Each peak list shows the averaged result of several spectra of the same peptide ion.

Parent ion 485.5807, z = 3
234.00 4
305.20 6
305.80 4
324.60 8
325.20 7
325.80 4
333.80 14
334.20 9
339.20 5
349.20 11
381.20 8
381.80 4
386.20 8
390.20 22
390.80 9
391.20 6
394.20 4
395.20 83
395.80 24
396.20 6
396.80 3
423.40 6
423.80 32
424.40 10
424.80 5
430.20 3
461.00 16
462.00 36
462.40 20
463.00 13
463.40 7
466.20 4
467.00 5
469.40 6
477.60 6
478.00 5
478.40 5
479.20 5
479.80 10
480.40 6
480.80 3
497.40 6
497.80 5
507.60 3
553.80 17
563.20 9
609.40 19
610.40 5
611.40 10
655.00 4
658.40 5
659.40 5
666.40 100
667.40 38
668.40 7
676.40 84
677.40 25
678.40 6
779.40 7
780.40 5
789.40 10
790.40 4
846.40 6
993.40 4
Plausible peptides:
  Q(-17.03)HQGEILGFLDSK, 99%
Mods: cyclisation to pyroglutamate on Q1
Calculated monoisotopic mass: 1453.7201 Da
Intensity explained: 66%
Cleavages seen: 8 of 12
Residues the ladder does not order: Q1-E5
Fragment assignments:
234.00 4 ?
305.20 6 y5++
305.80 4 ?
324.60 8 ?
325.20 7 ?
325.80 4 ?
333.80 14 y6++
334.20 9 ?
339.20 5 ?
349.20 11 y3
381.20 8 y7-H2O++
381.80 4 ?
386.20 8 ?
390.20 22 y7++
390.80 9 ?
391.20 6 ?
394.20 4 ?
395.20 83 b7++
395.80 24 ?
396.20 6 ?
396.80 3 ?
423.40 6 ?
423.80 32 b8++
424.40 10 ?
424.80 5 ?
430.20 3 ?
461.00 16 ?
462.00 36 ?
462.40 20 y4
463.00 13 ?
463.40 7 ?
466.20 4 ?
467.00 5 ?
469.40 6 ?
477.60 6 ?
478.00 5 ?
478.40 5 ?
479.20 5 ?
479.80 10 precursor-H2O+++
480.40 6 ?
480.80 3 ?
497.40 6 b9++
497.80 5 ?
507.60 3 ?
553.80 17 b10++
563.20 9 b5
609.40 19 y5
610.40 5 y5 isotope
611.40 10 b11++
655.00 4 b12++
658.40 5 ?
659.40 5 ?
666.40 100 y6
667.40 38 y6 isotope
668.40 7 ?
676.40 84 b6
677.40 25 b6 isotope
678.40 6 ?
779.40 7 y7
780.40 5 ?
789.40 10 b7
790.40 4 b7 isotope
846.40 6 b8
993.40 4 ?

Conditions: In terms of species, the sample is from Danio rerio. MS/MS fragmentation: CID. Expect fragment mass errors of up to 0.5 m/z.